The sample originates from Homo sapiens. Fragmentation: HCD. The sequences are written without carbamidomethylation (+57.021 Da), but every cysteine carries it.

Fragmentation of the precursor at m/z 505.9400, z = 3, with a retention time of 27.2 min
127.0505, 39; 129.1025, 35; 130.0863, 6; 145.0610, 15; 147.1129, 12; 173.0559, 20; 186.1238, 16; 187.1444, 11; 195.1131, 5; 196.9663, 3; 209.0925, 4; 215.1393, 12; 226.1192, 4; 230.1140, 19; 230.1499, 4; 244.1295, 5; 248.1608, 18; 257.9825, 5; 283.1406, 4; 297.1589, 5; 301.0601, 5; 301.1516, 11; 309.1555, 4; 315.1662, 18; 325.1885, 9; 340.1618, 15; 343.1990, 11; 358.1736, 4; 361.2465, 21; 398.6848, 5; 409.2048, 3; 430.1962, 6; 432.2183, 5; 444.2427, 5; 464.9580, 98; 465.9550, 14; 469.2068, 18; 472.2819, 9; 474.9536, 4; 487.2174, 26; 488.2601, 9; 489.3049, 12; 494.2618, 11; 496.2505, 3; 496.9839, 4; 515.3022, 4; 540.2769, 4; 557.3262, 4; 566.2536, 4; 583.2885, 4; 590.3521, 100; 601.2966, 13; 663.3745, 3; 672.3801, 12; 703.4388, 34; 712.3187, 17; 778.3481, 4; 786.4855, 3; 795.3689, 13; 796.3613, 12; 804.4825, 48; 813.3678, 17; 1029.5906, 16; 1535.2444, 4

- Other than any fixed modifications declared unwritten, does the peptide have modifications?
  Modifications to report: none.

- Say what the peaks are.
  147.1129 is y(1), 248.1608 is y(2), 361.2465 is y(3), 489.3049 is y(4), 590.3521 is y(5), 703.4388 is y(6), 804.4825 is y(7), 1029.5906 is y(9), 515.3022 is y(9)^2, 672.3801 is y(12)^2, 173.0559 is b(2), 358.1736 is b(4), 487.2174 is b(5), 712.3187 is b(7), 813.3678 is b(8), 129.1025 is y(1)-H2O, 130.0863 is y(1)-NH3, 230.1499 is y(2)-H2O, 472.2819 is y(4)-NH3, 663.3745 is y(12)-H2O^2, 340.1618 is b(4)-H2O, 469.2068 is b(5)-H2O, 566.2536 is b(6)-H2O, 795.3689 is b(8)-H2O, 145.0610 is a(2), 186.1238 is int. GK, 187.1444 is int. TI-CO, 215.1393 is int. TI, 226.1192 is int. PQ, 230.1140 is int. QT, 301.1516 is int. DGK, 315.1662 is int. GKE, 325.1885 is int. QTI-H2O, 343.1990 is int. QTI, 430.1962 is int. DGKE, 444.2427 is int. QTIT

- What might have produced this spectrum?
  GDGKEPQTITQLTK
Match confidence: 98%